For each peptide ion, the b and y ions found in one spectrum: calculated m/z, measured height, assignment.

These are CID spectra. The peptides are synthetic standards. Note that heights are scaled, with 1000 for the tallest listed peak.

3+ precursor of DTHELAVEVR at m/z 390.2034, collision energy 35
BEGIN PEAKS
175.12	189 "y1"
202.12	52 "y3++"
217.08	26 "b2"
242.10	21 "b4++"
251.65	652 "y4++"
274.19	301 "y2"
287.17	132 "y5++"
298.64	82 "b5++"
334.16	549 "b6++"
343.71	28 "y6++"
354.14	73 "b3"
403.23	1000 "y3"
408.23	24 "y7++"
448.21	163 "b8++"
476.76	70 "y8++"
483.18	37 "b4"
497.75	34 "b9++"
502.30	610 "y4"
527.29	24 "y9++"
573.34	91 "y5"
596.27	140 "b5"
667.30	537 "b6"
766.37	54 "b7"
895.42	3 "b8"
END PEAKS

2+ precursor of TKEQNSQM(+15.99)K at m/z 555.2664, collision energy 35
BEGIN PEAKS
230.15	253 "b2"
312.14	247 "y5++"
359.19	192 "b3"
408.70	241 "b7++"
440.70	436 "y7++"
487.25	55 "b4"
504.74	396 "y8++"
601.29	156 "b5"
623.28	177 "y5"
751.34	233 "y6"
816.38	301 "b7"
880.38	1000 "y7"
963.42	46 "b8"
END PEAKS

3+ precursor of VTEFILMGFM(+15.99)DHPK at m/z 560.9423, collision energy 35
BEGIN PEAKS
191.12	11 "y3++"
201.12	44 "b2"
244.17	17 "y2"
322.15	2 "y5++"
330.17	6 "b3"
381.22	5 "y3"
395.68	3 "y6++"
424.19	21 "y7++"
477.23	9 "b4"
489.71	25 "y8++"
496.25	7 "y4"
546.25	61 "y9++"
590.32	6 "b5"
602.80	50 "y10++"
643.29	9 "y5"
676.33	210 "y11++"
703.40	12 "b6"
719.33	105 "b12++"
740.85	1000 "y12++"
767.86	7 "b13++"
790.36	5 "y6"
791.38	447 "y13++"
834.44	4 "b7"
847.38	16 "y7"
891.46	1 "b8"
978.42	5 "y8"
1038.53	1 "b9"
1091.50	2 "y9"
1185.57	1 "b10"
1300.60	1 "b11"
END PEAKS

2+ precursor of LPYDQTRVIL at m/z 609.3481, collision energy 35
BEGIN PEAKS
211.14	34 "b2"
245.19	59 "y2"
344.25	7 "y3"
365.23	3 "y6++"
374.21	30 "b3"
422.75	2 "y7++"
437.72	82 "b7++"
487.26	828 "b8++"
489.23	97 "b4"
500.36	59 "y4"
504.28	46 "y8++"
543.80	1000 "b9++"
552.81	926 "y9++"
601.40	92 "y5"
617.29	12 "b5"
718.34	15 "b6"
729.46	139 "y6"
844.49	175 "y7"
874.44	57 "b7"
973.51	260 "b8"
1007.55	235 "y8"
1086.59	28 "b9"
1104.60	45 "y9"
END PEAKS

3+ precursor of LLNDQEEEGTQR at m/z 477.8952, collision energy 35
BEGIN PEAKS
152.09	4 "y2++"
175.12	245 "y1"
227.18	961 "b2"
231.13	106 "y4++"
295.65	173 "y5++"
303.18	108 "y2"
341.22	330 "b3"
360.17	111 "y6++"
404.23	498 "y3"
424.69	379 "y7++"
456.25	1000 "b4"
461.25	903 "y4"
488.72	43 "y8++"
546.23	46 "y9++"
584.30	702 "b5"
590.29	314 "y5"
603.26	187 "y10++"
713.35	880 "b6"
719.33	66 "y6"
842.39	629 "b7"
848.37	16 "y7"
971.43	130 "b8"
976.43	3 "y8"
1028.45	16 "b9"
1129.50	4 "b10"
END PEAKS

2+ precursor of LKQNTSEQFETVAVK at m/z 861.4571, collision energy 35
BEGIN PEAKS
242.19	51 "b2"
246.18	48 "y2"
317.22	316 "y3"
370.24	271 "b3"
397.23	9 "y7++"
401.21	12 "b7++"
416.29	119 "y4"
461.26	11 "y8++"
465.24	31 "b8++"
484.29	92 "b4"
517.33	384 "y5"
569.29	49 "y10++"
585.34	154 "b5"
603.29	17 "b10++"
646.38	324 "y6"
653.82	33 "b11++"
672.37	155 "b6"
676.84	56 "y12++"
703.35	62 "b12++"
738.87	82 "b13++"
740.87	263 "y13++"
788.40	142 "b14++"
793.45	496 "y7"
801.41	311 "b7"
804.92	680 "y14++"
921.50	532 "y8"
929.47	177 "b8"
1050.55	427 "y9"
1076.54	159 "b9"
1137.58	1000 "y10"
1205.58	299 "b10"
1238.63	483 "y11"
1306.63	78 "b11"
1352.67	739 "y12"
1405.70	374 "b12"
1476.73	235 "b13"
1480.73	609 "y13"
1575.80	205 "b14"
1608.82	1 "y14"
END PEAKS

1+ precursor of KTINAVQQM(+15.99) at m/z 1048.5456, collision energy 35
BEGIN PEAKS
294.11	7 "y2"
343.23	18 "b3"
422.17	94 "y3"
457.28	20 "b4"
521.24	43 "y4"
528.31	106 "b5"
592.28	159 "y5"
627.38	946 "b6"
706.32	97 "y6"
755.44	664 "b7"
819.40	78 "y7"
883.50	1000 "b8"
920.45	184 "y8"
END PEAKS

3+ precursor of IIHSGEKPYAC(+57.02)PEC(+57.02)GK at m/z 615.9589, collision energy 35
BEGIN PEAKS
204.13	5 "y2"
226.14	18 "b4++"
227.18	17 "b2"
247.11	6 "y4++"
295.63	6 "y5++"
319.17	4 "b6++"
364.16	115 "y3"
364.23	115 "b3"
375.65	10 "y6++"
383.22	9 "b7++"
411.17	7 "y7++"
451.27	31 "b4"
493.21	17 "y4"
508.29	19 "b5"
513.27	19 "b9++"
541.23	1000 "y9++"
548.79	20 "b10++"
590.26	73 "y5"
605.27	40 "y10++"
628.81	18 "b11++"
637.33	18 "b6"
677.33	7 "b12++"
698.31	151 "y12++"
741.82	408 "y13++"
741.86	408 "b13++"
750.29	28 "y6"
765.43	28 "b7"
810.35	350 "y14++"
821.33	51 "y7"
850.38	24 "b15++"
862.48	6 "b8"
866.89	10 "y15++"
984.39	10 "y8"
1025.54	2 "b9"
1081.44	24 "y9"
1096.58	3 "b10"
1209.54	1 "y10"
END PEAKS

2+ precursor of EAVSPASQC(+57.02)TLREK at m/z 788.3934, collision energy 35
BEGIN PEAKS
276.16	18 "y2"
300.16	38 "b3"
387.19	43 "b4"
432.26	113 "y3"
484.24	9 "b5"
511.26	51 "y8++"
545.34	72 "y4"
546.78	35 "y9++"
555.28	20 "b6"
595.30	838 "y10++"
638.82	1000 "y11++"
642.31	19 "b7"
646.39	87 "y5"
650.82	13 "b12++"
688.35	258 "y12++"
715.34	40 "b13++"
723.87	245 "y13++"
770.37	336 "b8"
806.42	147 "y6"
930.40	22 "b9"
934.48	117 "y7"
1021.51	255 "y8"
1031.45	14 "b10"
1092.55	91 "y9"
1144.53	21 "b11"
1189.60	652 "y10"
1276.63	220 "y11"
1300.63	66 "b12"
1375.70	17 "y12"
1429.67	63 "b13"
1446.74	3 "y13"
END PEAKS